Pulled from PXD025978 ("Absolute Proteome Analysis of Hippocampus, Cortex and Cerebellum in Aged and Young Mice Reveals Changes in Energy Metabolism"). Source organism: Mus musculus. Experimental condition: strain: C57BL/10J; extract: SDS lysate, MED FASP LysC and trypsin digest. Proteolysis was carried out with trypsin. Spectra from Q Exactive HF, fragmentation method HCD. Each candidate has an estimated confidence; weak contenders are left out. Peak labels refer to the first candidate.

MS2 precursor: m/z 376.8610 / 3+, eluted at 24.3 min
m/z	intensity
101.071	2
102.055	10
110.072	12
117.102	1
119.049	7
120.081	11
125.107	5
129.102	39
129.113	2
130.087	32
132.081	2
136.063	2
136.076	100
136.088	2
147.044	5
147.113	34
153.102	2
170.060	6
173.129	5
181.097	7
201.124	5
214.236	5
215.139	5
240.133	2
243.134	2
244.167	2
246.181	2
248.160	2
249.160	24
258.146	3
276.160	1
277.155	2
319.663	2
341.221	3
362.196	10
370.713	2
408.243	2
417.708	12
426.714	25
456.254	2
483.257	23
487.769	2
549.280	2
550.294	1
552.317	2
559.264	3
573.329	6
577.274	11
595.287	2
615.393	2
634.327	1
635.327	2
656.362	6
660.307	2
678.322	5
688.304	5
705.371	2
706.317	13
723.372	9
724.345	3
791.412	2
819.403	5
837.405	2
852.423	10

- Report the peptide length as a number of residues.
  9 residues long.

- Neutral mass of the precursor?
  1127.561 Da, where the mass equals 3 times (m/z − 1.00728).

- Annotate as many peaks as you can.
  * 147.113 = y1 +K
* 362.196 = y6++
* 852.423 = y7 +E
* 426.714 = y7++
* 483.257 = y8++ +I
* 277.155 = b2 +YI
* 129.102 = y1-H2O
* 130.087 = y1-NH3
* 258.146 = y2-H2O
* 705.371 = y6-H2O
* 417.708 = y7-H2O++
* 249.160 = a2
* 215.139 = int. IE-CO
* 243.134 = int. IE
* 102.055 = E immonium
* 129.113 = R immonium
* 136.076 = Y immonium

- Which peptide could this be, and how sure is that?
  YIEYRGAEK
Confidence in the match: 0.99
Not ruled out: -

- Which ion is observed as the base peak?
  Ion: Y immonium. m/z: 136.076. Corresponds to the immonium ion of tyrosine.

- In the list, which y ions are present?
  y1, y6, y7 and y8.

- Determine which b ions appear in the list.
  b2.

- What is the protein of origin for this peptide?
  Solute carrier family 12 member 7 (Slc12a7, Q9WVL3), residues 651 to 659; the same sequence is also encoded elsewhere (other genes: 1).